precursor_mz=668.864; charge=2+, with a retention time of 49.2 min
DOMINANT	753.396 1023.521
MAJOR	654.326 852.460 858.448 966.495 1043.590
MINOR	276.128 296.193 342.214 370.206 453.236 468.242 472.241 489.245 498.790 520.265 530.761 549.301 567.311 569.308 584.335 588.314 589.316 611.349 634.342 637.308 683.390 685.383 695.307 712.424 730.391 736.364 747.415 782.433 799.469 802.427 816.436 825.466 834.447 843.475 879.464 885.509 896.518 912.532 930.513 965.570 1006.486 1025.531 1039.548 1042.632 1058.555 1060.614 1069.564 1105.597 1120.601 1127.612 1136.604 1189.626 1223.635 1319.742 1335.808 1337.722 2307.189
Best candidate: ISIGNVVKTMQF - secure, 99%
Modifications: none
Elemental formula: C60H101N15O17S
Bond coverage: 9 of 11
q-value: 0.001
From protein: Talin-1 (TLN1, Q9Y490)
Protein's organism: Homo sapiens
Identified fragments: 276.128 is y2-H2O | 296.193 is b3-H2O | 370.206 is internal GNVV | 468.242 is b5-NH3 | 489.245 is internal KTMQ | 567.311 is b6-NH3 | 584.335 is b6 | 637.308 is y5-NH3 | 654.326 is y5 | 683.390 is b7 | 736.364 is y6-NH3 | 753.396 is y6 | 834.447 is y7-H2O | 852.460 is y7 | 912.532 is b9 | 966.495 is y8 | 1006.486 is y9-NH3 | 1023.521 is y9 | 1043.590 is b10 | 1136.604 is y10 | 1223.635 is y11

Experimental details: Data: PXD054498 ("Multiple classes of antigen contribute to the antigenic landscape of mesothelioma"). The specimen is from Homo sapiens. Recorded for this sample: material: pleural effusion cells; clinical group: epithelioid malignant pleural mesothelioma; extract: HLA class I peptides (W6/32 immunoprecipitation). The peptides went into the measurement without being digested by a protease. The instrument in this experiment was Bruker Daltonics timsTOF series.